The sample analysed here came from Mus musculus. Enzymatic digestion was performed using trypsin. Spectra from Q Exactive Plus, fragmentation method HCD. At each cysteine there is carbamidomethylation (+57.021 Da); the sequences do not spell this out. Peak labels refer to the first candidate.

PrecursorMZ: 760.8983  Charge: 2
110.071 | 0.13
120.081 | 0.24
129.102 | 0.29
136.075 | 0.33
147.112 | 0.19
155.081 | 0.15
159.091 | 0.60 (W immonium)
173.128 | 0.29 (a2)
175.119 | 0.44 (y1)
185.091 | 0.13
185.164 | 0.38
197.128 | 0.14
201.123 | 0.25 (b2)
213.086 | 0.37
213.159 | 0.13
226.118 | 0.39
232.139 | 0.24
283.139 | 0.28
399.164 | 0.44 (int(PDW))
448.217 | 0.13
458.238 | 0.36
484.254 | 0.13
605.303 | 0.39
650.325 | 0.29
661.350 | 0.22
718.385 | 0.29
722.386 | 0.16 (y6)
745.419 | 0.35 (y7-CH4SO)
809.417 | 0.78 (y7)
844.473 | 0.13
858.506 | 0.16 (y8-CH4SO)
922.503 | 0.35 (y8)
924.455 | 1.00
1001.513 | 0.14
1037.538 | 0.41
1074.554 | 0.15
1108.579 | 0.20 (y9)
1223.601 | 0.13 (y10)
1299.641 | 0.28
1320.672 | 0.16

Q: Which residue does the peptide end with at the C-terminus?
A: Arginine, i.e. R.

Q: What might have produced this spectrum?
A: ISPDWISSM(+15.99)SIIR
P(correct): 90%

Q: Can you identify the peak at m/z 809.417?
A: That peak, m/z 809.417, is y7: the last 7 residues (SSMSIIR), charge 1+.

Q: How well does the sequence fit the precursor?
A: The computed m/z is 760.8925; the error is therefore +7.6 ppm.

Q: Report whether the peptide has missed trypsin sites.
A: No.